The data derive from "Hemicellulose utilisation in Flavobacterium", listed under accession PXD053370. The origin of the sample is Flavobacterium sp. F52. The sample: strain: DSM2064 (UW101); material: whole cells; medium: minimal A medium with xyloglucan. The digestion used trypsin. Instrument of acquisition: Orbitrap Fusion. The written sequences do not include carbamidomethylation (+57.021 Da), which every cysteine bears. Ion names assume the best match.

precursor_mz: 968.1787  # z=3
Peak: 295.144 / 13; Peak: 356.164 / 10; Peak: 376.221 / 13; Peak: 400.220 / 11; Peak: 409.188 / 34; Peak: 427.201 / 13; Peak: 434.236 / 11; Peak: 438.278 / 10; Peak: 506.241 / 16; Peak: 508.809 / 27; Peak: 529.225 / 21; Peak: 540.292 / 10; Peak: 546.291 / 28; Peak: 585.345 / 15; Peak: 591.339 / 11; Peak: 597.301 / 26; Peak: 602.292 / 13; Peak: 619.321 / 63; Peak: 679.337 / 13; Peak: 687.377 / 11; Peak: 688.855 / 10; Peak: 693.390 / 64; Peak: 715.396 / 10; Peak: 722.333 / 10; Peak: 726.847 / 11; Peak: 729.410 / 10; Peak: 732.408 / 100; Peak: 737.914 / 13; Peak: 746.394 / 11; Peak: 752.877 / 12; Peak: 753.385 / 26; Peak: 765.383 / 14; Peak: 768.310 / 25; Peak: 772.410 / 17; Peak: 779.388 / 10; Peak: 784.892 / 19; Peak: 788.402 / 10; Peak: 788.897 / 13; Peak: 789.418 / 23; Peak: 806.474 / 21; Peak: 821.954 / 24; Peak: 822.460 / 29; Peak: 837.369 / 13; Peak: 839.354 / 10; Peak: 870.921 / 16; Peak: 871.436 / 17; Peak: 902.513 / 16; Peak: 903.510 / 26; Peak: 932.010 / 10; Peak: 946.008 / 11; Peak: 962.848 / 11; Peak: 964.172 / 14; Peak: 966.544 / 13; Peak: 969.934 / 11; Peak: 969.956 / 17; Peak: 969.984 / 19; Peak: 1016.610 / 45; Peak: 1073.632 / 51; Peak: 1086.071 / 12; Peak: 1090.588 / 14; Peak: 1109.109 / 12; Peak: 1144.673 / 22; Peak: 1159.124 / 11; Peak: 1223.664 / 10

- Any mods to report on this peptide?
  No, none.

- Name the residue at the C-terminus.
  K, lysine.

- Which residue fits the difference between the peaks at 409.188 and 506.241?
  Observed difference: 97.053. Matching residue: proline (P). Residue mass: 97.053.

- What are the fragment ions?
  m/z 376.22: y3
m/z 693.39: y6
m/z 806.47: y7
m/z 1016.61: y9
m/z 508.81: y9(2+)
m/z 1073.63: y10
m/z 1144.67: y11
m/z 737.91: y15(2+)
m/z 821.95: y17(2+)
m/z 1086.07: y22(2+)
m/z 295.14: b2
m/z 409.19: b3
m/z 506.24: b4
m/z 619.32: b5
m/z 732.41: b6
m/z 789.42: b7
m/z 902.51: b8
m/z 729.41: y15-17(2+)
m/z 602.29: b5-17
m/z 772.41: b7-17
m/z 822.46: y17(2+) 13C

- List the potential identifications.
  * FFNPIIGINEDPATGTAAGPLIGFLTQK - 99%

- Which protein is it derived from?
  PhzF family phenazine biosynthesis protein (NU08_2976, A0A444VWZ9, Flavobacterium anhuiense), residues 225 to 252; the same sequence is also encoded elsewhere (other genes: 1).